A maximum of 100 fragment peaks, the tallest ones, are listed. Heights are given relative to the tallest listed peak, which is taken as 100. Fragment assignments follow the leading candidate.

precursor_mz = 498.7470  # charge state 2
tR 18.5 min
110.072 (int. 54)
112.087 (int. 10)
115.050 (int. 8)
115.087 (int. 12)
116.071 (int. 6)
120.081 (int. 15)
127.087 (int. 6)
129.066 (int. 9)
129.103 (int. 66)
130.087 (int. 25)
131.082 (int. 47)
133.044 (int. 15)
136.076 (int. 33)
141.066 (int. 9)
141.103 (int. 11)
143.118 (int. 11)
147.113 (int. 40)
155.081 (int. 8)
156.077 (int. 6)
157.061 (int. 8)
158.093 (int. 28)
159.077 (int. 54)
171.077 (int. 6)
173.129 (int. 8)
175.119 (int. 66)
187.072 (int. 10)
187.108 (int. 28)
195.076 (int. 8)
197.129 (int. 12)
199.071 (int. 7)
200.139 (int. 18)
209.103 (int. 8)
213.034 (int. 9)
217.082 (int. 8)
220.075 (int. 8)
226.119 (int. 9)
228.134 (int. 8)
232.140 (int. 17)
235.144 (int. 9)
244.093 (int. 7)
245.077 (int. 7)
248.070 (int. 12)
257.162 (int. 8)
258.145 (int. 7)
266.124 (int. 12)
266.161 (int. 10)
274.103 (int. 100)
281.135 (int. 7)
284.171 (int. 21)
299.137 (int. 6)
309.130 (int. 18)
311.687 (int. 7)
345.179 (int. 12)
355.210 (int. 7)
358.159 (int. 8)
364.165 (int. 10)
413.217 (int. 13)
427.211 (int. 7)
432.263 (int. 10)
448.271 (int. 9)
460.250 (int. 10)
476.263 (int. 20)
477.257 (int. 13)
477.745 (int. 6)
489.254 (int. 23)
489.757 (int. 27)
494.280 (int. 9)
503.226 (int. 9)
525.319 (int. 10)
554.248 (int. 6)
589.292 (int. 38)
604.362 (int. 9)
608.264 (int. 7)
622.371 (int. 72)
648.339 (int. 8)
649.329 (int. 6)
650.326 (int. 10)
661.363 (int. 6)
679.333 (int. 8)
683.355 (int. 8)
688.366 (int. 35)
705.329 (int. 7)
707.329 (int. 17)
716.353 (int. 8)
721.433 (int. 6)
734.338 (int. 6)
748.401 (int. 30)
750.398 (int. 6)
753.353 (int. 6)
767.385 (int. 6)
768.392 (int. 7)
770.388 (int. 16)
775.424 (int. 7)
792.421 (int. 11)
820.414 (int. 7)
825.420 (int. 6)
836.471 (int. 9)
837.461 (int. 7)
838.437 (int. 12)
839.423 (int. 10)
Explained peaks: y1 +R = 175.119 | y2 +G = 232.140 | y4 +VE = 460.250 | y5 +E = 589.292 | y6 +V = 688.366 | y7 +H = 825.420 | y7²⁺ = 413.217 | b3 +[Carbamyl]-GAH = 309.130 | y1-NH3 = 158.093 | a3 = 281.135 | imm H = 110.072 | imm R-NH3 = 112.087
Proposed sequence: [Carbamyl]-GAHVEVEGR (likely, 80%); or anything else (long shot, 20%)

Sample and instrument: Organism of origin: Tenebrio molitor. The sample: material: ovary; time: 1 days post-eclosion. The protease used was trypsin. Fragmentation: HCD; instrument: Q Exactive HF.